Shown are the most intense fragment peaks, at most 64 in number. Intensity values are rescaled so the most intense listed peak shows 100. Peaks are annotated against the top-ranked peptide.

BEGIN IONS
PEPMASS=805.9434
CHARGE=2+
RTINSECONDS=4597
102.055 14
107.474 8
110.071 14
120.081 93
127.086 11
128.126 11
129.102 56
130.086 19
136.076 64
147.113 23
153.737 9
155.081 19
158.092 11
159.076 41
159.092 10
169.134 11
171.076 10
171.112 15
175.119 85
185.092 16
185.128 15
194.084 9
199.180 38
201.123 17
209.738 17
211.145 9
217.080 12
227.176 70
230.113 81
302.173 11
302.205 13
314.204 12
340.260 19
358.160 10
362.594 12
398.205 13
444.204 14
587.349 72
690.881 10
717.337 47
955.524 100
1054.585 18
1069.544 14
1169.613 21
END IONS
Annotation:
imm. E	102.06
y1-NH3	158.09
b2	159.08
y1	175.12
b3	230.11
int(N[+0.9840]EL)	358.16
y5	587.35
y9	955.52
y10	1054.59
y11	1169.61
Call: TGAIVDVPVGN[+0.9840]ELLGR (prob. 85%)
Modifications: deamidation on N11; Molecular formula: C70H119N19O24; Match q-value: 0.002; Measured neutral mass: 1609.872 Da

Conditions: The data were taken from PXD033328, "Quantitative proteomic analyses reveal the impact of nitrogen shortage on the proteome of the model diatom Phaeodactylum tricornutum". Sample organism: Phaeodactylum tricornutum. Conditions of this sample: strain: Pt1 CCMP2561; material: cells; time: 7 days. Protease for the digest: trypsin. Precursors were fragmented using HCD; instrument: Q Exactive HF.